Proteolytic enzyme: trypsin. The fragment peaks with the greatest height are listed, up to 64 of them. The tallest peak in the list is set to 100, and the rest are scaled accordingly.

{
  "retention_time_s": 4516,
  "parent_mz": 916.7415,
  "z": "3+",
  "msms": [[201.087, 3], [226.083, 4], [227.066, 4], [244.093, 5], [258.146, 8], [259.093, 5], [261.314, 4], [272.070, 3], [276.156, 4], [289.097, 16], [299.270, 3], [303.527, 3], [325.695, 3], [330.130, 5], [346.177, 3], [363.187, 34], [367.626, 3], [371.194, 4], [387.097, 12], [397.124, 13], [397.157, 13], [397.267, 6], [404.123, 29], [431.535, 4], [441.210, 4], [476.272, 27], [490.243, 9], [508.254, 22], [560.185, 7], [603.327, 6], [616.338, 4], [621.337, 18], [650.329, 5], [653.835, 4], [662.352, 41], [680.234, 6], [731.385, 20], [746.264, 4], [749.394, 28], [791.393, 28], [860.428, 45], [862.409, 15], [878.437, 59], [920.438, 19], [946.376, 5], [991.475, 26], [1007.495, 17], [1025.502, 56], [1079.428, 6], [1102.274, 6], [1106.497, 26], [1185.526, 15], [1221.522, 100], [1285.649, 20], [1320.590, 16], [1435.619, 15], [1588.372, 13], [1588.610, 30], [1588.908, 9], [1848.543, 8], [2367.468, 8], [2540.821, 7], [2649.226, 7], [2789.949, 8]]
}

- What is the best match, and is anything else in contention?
  #1 EQLHLQEFC[+57.0215]QDVDDAEEWLSEK: 0.99

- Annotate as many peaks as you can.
  201.087,internal AE
244.093,internal QD
258.146,y2-H2O
259.093,internal EE
276.156,y2
289.097,internal C[+57.0215]Q
330.130,internal DVD
363.187,y3
371.194,b3
404.123,internal C[+57.0215]QD
476.272,y4
490.243,b4-H2O
508.254,b4
603.327,b5-H2O
621.337,b5
662.352,y5
731.385,b6-H2O
749.394,b6
791.393,y6
860.428,b7-H2O
878.437,b7
920.438,y7
991.475,y8
1007.495,b8-H2O
1025.502,b8
1106.497,y9
1185.526,b9
1221.522,y10
1320.590,y11
1435.619,y12

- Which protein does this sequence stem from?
  Spectrin beta chain (A0A3Q0KNV9), residues 1278 to 1299.

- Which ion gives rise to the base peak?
  m/z 1221.522 represents y10, namely the last 10 residues (DDAEEWLSEK), charge 1+.

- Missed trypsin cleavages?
  No site was missed.

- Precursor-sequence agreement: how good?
  Compared with the calculated m/z (916.7413), the error amounts to +0.2 ppm.